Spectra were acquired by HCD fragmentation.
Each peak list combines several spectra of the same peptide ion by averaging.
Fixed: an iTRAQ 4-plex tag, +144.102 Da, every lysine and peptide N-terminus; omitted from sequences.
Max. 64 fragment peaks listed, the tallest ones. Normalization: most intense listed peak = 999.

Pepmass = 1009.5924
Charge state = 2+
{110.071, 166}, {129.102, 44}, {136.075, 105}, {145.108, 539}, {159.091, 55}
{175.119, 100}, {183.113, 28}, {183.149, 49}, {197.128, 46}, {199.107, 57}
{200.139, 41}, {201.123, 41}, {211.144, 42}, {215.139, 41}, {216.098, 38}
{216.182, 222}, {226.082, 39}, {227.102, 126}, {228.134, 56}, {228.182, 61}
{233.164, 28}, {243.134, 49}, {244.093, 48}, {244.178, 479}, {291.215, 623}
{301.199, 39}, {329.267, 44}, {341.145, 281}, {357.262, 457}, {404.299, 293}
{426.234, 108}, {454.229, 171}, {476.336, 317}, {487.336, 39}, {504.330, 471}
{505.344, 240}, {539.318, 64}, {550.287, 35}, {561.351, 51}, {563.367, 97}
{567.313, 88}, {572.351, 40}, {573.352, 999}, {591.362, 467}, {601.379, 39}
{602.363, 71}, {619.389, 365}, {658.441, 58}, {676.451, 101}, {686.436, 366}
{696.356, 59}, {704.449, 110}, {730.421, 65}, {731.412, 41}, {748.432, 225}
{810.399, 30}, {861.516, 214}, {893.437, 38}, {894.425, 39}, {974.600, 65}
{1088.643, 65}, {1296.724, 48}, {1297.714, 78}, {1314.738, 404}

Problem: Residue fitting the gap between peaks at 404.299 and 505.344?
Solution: Taking the difference yields 101.045, in agreement with threonine (T), residue mass 101.048.

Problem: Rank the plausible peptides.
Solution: VLFSLPENILENTLK, firm

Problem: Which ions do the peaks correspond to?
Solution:
573.35 → b4-H2O
291.22 → y1
145.11 → intact tag
244.18 → b1
504.33 → b3
591.36 → b4
357.26 → b2
1314.74 → y10
686.44 → b5-H2O
619.39 → y4
476.34 → a3
404.30 → y2
341.15 → int(PEN)
505.34 → y3
748.43 → y5
216.18 → a1
861.52 → y6
454.23 → int(LPEN)
227.10 → int(PE)
704.45 → b5
676.45 → a5
563.37 → a4
567.31 → int(PENIL)
1297.71 → y10-NH3
602.36 → y4-NH3
974.60 → y7
730.42 → y5-H2O
1088.64 → y8
696.36 → int(PENILE)
199.11 → int(PE-CO)
228.13 → int(NI)
243.13 → int(LE)
183.15 → int(LP-CO)
244.09 → int(EN)
1296.72 → y10-H2O
197.13 → int(TL-H2O)
329.27 → a2
211.14 → int(LP)
200.14 → int(NI-CO)
201.12 → int(SL)
215.14 → int(TL)
731.41 → y5-NH3
601.38 → y4-H2O
487.34 → y3-H2O
226.08 → int(EN-H2O)
216.10 → int(NT)
183.11 → int(SL-H2O)

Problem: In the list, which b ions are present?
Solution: b1, b2, b3, b4 and b5.

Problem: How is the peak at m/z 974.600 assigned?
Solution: Ion y7 is the peak at m/z 974.600: the last 7 residues (ILENTLK), charge 1+.